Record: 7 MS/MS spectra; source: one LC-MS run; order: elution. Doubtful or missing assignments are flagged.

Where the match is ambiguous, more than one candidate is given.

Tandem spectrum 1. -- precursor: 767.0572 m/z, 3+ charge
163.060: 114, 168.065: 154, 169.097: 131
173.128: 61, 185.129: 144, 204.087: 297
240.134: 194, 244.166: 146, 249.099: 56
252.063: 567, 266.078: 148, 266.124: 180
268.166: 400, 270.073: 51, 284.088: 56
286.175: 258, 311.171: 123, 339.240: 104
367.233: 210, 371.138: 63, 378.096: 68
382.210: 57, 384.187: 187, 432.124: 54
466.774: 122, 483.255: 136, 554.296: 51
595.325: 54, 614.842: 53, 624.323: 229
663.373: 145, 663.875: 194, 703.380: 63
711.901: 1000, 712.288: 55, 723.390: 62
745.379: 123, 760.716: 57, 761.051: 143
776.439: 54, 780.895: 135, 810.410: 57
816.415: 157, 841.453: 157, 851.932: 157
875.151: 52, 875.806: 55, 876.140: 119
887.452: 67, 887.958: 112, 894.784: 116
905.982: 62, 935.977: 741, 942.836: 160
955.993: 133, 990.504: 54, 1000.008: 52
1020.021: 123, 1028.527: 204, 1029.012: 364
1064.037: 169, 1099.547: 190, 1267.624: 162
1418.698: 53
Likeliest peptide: QMQTQMQPPPAQPPARPAAPR as its M+1 isotope 0.85
Theoretical neutral mass: 2297.1521 Da
Share of listed intensity explained: 24%
From protein: LIM and SH3 domain protein 2 (lasp2, I2G9D1)
Organism: Nematostella vectensis
Measured neutral mass: 2298.150 Da (M+1 peak)
Marked peaks: {"y14(2+)": 711.901, "int. PAA": 240.134, "y13(2+) M+1": 663.875, "y16(2+)": 841.453, "y13(2+)": 663.373, "precursor-17(3+)": 761.051, "y18(2+)": 955.993, "y19(2+)": 1020.021, "y9(2+)": 466.774, "b3-17": 371.138, "y14-17(2+)": 703.380, "precursor-18(3+)": 760.716, "y12(2+)": 614.842}

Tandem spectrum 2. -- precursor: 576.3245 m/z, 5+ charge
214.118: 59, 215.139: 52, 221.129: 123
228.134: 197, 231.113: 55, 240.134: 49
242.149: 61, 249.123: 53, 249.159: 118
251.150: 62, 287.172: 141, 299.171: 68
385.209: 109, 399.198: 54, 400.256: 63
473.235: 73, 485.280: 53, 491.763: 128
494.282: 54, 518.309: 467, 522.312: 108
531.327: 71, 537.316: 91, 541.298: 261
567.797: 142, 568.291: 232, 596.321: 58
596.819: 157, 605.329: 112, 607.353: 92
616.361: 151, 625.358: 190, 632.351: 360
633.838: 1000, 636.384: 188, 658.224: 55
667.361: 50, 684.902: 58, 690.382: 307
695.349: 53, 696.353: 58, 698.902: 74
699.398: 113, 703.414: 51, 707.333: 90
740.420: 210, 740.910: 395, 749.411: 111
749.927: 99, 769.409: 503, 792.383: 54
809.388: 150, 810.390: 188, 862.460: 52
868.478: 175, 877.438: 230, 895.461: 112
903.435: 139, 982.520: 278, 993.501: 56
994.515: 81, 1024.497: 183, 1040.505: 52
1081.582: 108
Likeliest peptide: TK(cm)LHVKPSISTFTLGQVNVHNPFVR 0.20; alternatively TKLHVK(cm)PSISTFTLGQVNVHNPFVR 0.15
Same sequence; the site is what is uncertain.
Measured neutral mass: 2876.586 Da
Marked peaks, taking the likeliest candidate: {"y11(2+)": 633.838, "y6": 769.409, "y4": 518.309, "y13(2+)": 740.910, "y5": 632.351, "y12(2+)": 690.382, "y8": 982.520, "y9(2+)": 541.298, "int. QV": 228.134, "y7": 868.478, "y10-17(2+)": 596.819, "y8(2+)": 491.763, "int. TF-28": 221.129, "b12(2+)": 699.398, "y10(2+)": 605.329, "b20(3+)": 749.411, "y6(2+)": 385.209, "y9": 1081.582, "int. LGQ": 299.171, "int. LH": 251.150, "int. VN": 214.118, "int. TF-18": 231.113, "int. GQVN": 399.198, "int. TF": 249.123, "int. TL": 215.139}

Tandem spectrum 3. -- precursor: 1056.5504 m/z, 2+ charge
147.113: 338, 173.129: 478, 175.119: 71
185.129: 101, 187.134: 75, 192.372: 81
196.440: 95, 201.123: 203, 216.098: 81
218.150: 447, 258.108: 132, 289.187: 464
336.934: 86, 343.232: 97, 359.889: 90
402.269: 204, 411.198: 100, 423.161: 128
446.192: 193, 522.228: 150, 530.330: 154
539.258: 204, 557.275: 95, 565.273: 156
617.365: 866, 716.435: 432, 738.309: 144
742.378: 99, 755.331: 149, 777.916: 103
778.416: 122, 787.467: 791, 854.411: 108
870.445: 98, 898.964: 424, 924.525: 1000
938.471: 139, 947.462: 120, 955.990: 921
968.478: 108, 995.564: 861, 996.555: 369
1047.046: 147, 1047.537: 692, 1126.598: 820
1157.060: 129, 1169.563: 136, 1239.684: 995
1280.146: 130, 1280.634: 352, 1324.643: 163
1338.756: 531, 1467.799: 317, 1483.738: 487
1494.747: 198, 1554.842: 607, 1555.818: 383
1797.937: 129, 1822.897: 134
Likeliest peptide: TVNGGGASEVLMAHAVSQLAAK as its M+1 isotope 0.99
Theoretical neutral mass: 2110.0841 Da
Share of listed intensity explained: 79%
Measured neutral mass: 2111.086 Da (M+1 peak)
Marked peaks: {"y9": 924.525, "y12": 1239.684, "y20(2+)": 955.990, "y6": 617.365, "y10": 995.564, "y11": 1126.598, "y8": 787.467, "precursor-17(2+)": 1047.537, "y15": 1554.842, "y13": 1338.756, "a2": 173.129, "y3": 289.187, "y2": 218.150, "y7": 716.435, "y19(2+)": 898.964, "y1": 147.113, "y14": 1467.799, "y4": 402.269, "b7-18": 539.258, "b2": 201.123, "b16": 1494.747, "b14": 1324.643, "y5": 530.330, "b9-18": 755.331, "precursor-18(2+)": 1047.046, "b20-18(2+)": 938.471, "b13-18": 1169.563, "b19": 1822.897, "y15(2+) M+1": 778.416, "b20(2+)": 947.462, "b10-18": 854.411, "b11-17": 968.478, "y15(2+)": 777.916, "int. LA": 185.129, "b5-18": 411.198, "y18(2+)": 870.445, "b7": 557.275, "int. SQ": 216.098}

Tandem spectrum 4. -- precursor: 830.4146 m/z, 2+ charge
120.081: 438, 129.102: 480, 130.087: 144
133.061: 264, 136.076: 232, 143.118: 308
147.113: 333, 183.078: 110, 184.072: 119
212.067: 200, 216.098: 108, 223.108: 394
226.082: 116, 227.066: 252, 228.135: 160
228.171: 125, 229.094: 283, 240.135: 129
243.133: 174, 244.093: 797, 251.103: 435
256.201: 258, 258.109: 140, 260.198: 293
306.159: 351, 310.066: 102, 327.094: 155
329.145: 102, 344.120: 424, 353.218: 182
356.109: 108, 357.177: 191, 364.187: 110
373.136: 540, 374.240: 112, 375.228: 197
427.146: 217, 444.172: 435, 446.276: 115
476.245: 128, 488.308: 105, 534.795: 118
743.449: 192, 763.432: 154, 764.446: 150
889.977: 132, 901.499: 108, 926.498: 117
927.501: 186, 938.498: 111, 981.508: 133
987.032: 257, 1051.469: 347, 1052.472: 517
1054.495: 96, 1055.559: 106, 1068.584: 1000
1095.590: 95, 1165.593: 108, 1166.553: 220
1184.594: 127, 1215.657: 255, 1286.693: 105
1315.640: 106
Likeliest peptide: DQEAFPNNPSLWLK as its M+1 isotope 0.99
Theoretical neutral mass: 1657.8100 Da
Share of listed intensity explained: 42%
From protein: Transmembrane protein 214 (NEMVEDRAFT_v1g244785, A7SEU8)
Organism: Nematostella vectensis
Measured neutral mass: 1658.815 Da (M+1 peak)
Marked peaks: {"y9": 1068.584, "b2": 244.093, "b3": 373.136, "y1-18": 129.102, "immonium F": 120.081, "b4": 444.172, "y1": 147.113, "y2": 260.198, "y10": 1215.657, "b2-17": 227.066, "b4-17": 427.146, "y6": 743.449, "y1-17": 130.087, "y9(2+)": 534.795, "b2-18": 226.082, "y3": 446.276, "b3-17": 356.109, "a2": 216.098, "y11": 1286.693, "int. QEA": 329.145}

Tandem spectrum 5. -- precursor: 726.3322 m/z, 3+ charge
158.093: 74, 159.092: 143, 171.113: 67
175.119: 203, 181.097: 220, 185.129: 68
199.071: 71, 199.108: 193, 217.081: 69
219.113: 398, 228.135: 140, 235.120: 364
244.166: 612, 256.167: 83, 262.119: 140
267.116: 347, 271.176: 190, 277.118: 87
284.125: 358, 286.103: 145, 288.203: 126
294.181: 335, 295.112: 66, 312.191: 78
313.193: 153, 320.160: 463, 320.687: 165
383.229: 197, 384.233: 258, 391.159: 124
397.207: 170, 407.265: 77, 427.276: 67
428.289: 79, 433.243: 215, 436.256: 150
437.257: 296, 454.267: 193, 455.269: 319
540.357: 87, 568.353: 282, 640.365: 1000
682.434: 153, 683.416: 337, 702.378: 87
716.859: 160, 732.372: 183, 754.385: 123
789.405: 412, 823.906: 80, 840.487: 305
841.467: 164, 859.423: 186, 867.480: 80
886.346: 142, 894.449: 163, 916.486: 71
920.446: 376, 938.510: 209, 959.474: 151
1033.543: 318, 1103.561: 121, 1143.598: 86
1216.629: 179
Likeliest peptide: YMSGFGNEFSSESLPDALPK as its M+1 isotope 0.75; alternatively YMSGFGN(deam)EFSSESLPDALPK 0.10
A deamidated peptide is hard to tell from a heavier isotope of the unmodified one.
From protein: Homogentisate 1,2-dioxygenase (NEMVEDRAFT_v1g239778, A7RPG9)
Organism: Nematostella vectensis
Measured neutral mass: 2175.975 Da (M+1 peak)
Marked peaks, taking the likeliest candidate: {"y6": 640.365, "y2": 244.166, "int. PDA": 284.125, "a2": 267.116, "y8": 840.487, "int. LPDA": 397.207, "y6(2+)": 320.687, "b8": 886.346, "int. GFG": 262.119, "int. NEF": 391.159, "y11": 1143.598, "y4": 428.289, "b2": 295.112}

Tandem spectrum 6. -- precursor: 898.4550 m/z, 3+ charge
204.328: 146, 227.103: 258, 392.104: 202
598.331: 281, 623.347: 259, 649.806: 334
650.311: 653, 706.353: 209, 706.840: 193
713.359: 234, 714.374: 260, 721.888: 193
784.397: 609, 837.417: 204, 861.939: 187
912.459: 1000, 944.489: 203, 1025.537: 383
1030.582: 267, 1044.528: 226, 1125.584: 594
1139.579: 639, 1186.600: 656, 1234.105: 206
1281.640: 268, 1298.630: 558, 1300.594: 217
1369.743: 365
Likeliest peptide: LLNNGDRWEAEIAANLQADFLYR as its M+1 isotope 0.85
Theoretical neutral mass: 2691.3405 Da
Share of listed intensity explained: 47%
From protein: 4Fe-4S ferredoxin-type domain-containing protein (NEMVEDRAFT_v1g111058, A7SAJ7)
Organism: Nematostella vectensis
Measured neutral mass: 2692.343 Da (M+1 peak)
Marked peaks: {"y7": 912.459, "b11(2+) M+1": 650.311, "y9": 1139.579, "y6": 784.397, "y8": 1025.537, "b11(2+)": 649.806, "y4": 598.331, "y11": 1281.640, "y5": 713.359, "b12(2+)": 706.353}

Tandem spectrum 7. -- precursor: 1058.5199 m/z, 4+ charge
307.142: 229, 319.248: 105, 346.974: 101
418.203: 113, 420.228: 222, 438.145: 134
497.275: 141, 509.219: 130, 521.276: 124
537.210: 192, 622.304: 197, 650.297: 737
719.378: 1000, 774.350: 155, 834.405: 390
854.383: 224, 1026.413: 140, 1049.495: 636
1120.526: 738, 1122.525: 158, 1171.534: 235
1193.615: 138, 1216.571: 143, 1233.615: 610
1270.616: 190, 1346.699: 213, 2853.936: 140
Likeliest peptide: VC(cam)NYLPSQIASEC(cam)NAIVSEYGSTVLQIIANTDPTTLC(cam)K as its M+1 isotope 0.85
Theoretical neutral mass: 4229.0330 Da
Share of listed intensity explained: 69%
From protein: Prosaposin (NEMVEDRAFT_v1g248018, A7SXX5)
Organism: Nematostella vectensis
Measured neutral mass: 4230.050 Da (M+1 peak)
Marked peaks: {"y6": 719.378, "y10": 1120.526, "b5": 650.297, "y9": 1049.495, "y7": 834.405, "y2": 307.142, "y3": 420.228, "y12": 1346.699, "a5": 622.304, "b4": 537.210, "b11-17": 1216.571, "int. PSQIA": 497.275, "int. C(cam)NY": 438.145, "a4": 509.219, "y4": 521.276}

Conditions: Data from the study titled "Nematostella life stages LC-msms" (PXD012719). Organism: Nematostella vectensis. Protease used: trypsin. Tandem mass spectra were obtained on Q Exactive by means of HCD fragmentation.